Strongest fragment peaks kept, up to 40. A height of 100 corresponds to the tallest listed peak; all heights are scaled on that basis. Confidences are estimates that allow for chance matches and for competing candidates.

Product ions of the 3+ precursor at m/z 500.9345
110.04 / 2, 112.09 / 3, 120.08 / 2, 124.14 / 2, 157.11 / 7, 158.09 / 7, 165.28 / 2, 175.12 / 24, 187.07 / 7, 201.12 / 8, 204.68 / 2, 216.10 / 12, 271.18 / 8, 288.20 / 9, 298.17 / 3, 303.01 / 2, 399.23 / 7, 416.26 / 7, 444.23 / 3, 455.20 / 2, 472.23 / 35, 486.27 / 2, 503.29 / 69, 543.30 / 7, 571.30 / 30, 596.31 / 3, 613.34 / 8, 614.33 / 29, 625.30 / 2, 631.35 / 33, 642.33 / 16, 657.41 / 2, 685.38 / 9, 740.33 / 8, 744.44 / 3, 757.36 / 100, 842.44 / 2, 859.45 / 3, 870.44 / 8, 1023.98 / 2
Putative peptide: RWEVADLQSQLR (confidence 99%)
Mods: none
Calculated mass: 1499.7845 Da
Precursor error: -1.9 ppm
Intensity explained: 91%
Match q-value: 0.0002
Protein: Ubiquinol-cytochrome c reductase core protein 2 (UQCRC2, A0ABI7YQ76)
Residues: 148-159
Organism: Felis catus
Ions assigned:
110.04 / 2 (unknown), 112.09 / 3 (immonium R-NH3), 120.08 / 2 (unknown), 124.14 / 2 (unknown), 157.11 / 7 (y1-H2O), 158.09 / 7 (y1-NH3), 165.28 / 2 (unknown), 175.12 / 24 (y1), 187.07 / 7 (int(AD)), 201.12 / 8 (unknown), 204.68 / 2 (unknown), 216.10 / 12 (int(QS)), 271.18 / 8 (y2-NH3), 288.20 / 9 (y2), 298.17 / 3 (unknown), 303.01 / 2 (unknown), 399.23 / 7 (y3-NH3), 416.26 / 7 (y3), 444.23 / 3 (a3), 455.20 / 2 (b3-NH3), 472.23 / 35 (b3), 486.27 / 2 (y4-NH3), 503.29 / 69 (y4), 543.30 / 7 (a4), 571.30 / 30 (b4), 596.31 / 3 (unknown), 613.34 / 8 (y5-H2O), 614.33 / 29 (y5-NH3), 625.30 / 2 (unknown), 631.35 / 33 (y5), 642.33 / 16 (b5), 657.41 / 2 (unknown), 685.38 / 9 (unknown), 740.33 / 8 (b6-NH3), 744.44 / 3 (y6), 757.36 / 100 (b6), 842.44 / 2 (unknown), 859.45 / 3 (y7), 870.44 / 8 (b7), 1023.98 / 2 (unknown)

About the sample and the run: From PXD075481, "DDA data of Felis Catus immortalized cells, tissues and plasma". Biological source: Felis catus. Peptides were generated by digestion with trypsin. Instrument: Q Exactive HF, HCD.